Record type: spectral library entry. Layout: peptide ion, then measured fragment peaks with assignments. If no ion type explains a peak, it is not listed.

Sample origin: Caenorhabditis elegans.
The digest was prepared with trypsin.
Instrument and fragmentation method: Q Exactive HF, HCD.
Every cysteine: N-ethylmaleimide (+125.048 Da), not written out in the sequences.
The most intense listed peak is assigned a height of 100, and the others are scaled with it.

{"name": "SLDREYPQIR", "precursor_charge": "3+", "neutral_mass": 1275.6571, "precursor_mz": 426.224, "peaks": [[102.055, 14, "Imm-E"], [136.076, 79, "Imm-Y"], [173.129, 100, "a(2)"], [175.119, 26, "y(1)"], [201.123, 15, "b(2)"], [226.119, 13, "internal-PQ"], [257.161, 28, "y(4)^2"], [288.203, 15, "y(2)"], [399.236, 7, "y(3)-17"], [416.262, 25, "y(3)"], [481.265, 27, "y(7)^2"], [496.288, 6, "y(4)-17"], [513.315, 74, "y(4)"], [530.264, 10, "y(8)-17^2"], [538.778, 100, "y(8)^2"], [564.242, 7, "internal-DREY"], [573.299, 9, "a(5)"], [595.320, 20, "y(9)^2"], [601.295, 23, "b(5)"], [736.361, 14, "a(6)"], [764.357, 17, "b(6)"]]}
Match confidence: 90%